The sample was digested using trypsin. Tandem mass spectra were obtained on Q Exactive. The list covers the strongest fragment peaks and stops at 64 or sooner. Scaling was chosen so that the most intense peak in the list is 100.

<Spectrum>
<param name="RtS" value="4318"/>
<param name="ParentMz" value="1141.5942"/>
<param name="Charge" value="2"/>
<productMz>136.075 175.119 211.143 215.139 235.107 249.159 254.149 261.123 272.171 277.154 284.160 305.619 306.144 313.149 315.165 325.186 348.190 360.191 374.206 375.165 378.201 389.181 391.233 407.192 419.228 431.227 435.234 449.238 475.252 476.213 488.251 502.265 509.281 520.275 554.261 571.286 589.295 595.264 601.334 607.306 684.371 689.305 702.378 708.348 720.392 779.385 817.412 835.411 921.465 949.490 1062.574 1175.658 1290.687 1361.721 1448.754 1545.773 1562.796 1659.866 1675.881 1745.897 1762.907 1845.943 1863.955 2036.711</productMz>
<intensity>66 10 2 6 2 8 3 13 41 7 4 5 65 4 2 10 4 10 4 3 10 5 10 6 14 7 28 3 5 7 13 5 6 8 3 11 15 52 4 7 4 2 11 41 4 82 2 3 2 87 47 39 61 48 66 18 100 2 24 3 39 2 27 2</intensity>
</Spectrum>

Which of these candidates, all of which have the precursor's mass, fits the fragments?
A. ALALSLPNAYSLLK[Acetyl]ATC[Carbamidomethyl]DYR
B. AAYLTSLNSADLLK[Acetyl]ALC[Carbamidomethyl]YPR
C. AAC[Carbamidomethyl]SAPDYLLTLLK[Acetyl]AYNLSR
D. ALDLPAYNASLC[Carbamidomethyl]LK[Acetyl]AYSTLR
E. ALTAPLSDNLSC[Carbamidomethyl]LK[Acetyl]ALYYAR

Option B.

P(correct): 99%
Peak labels:
136.075: imm Y
175.119: y1
215.139: LT internal
235.107: AY internal
249.159: YL-CO internal
261.123: YP internal
272.171: y2
277.154: YL internal
306.144: b3
315.165: SLN internal
348.190: AYL internal
360.191: YLT-H2O internal
378.201: YLT internal
391.233: a4
419.228: b4
435.234: y3
449.238: AYLT internal
502.265: b5-H2O
520.275: b5
589.295: b6-H2O
595.264: y4
607.306: b6
702.378: b7-H2O
708.348: y5
720.392: b7
779.385: y6
817.412: b8-NH3
921.465: b9
949.490: y7
1062.574: y8
1175.658: y9
1290.687: y10
1361.721: y11
1448.754: y12
1545.773: y13-NH3
1562.796: y13
1675.881: y14
1745.897: y15-NH3
1762.907: y15
1845.943: y16-H2O
1863.955: y16